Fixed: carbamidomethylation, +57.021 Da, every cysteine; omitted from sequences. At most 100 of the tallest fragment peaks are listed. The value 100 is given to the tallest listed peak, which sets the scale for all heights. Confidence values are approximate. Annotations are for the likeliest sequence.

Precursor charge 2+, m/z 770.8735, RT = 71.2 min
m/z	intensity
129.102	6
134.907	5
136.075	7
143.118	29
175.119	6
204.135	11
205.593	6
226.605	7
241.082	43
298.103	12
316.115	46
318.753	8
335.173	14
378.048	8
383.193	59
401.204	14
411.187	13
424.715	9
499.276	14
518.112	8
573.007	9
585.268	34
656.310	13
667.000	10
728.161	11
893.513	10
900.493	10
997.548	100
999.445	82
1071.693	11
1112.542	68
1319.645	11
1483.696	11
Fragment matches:
m/z 204.14: y2
m/z 335.17: y3
m/z 585.27: y5
m/z 656.31: y6
m/z 999.45: y9
m/z 1112.54: y10
m/z 316.12: b3
m/z 129.10: y1-H2O
m/z 241.08: b2-H2O
m/z 298.10: b3-H2O
m/z 411.19: b4-H2O
m/z 136.08: imm Y
Peptide call: EEGIISQQASYMGK
Reliability: 99%
Formula: C65H105N17O24S; Share of listed intensity explained: 50%; Bond coverage: 7 of 13; Precursor neutral mass: 1539.732 Da; Order not fixed by the main ion series: E1-G3, S6-Q8, S10-Y11, G13-K14

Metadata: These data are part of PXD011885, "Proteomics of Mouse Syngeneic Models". Sampled organism(s): Mus musculus. Recorded for this sample: strain: LLCsr; tumor type: lung cancer; extract: membrane-enriched fraction. The protease used was trypsin. Fragmentation: HCD; instrument: Q Exactive.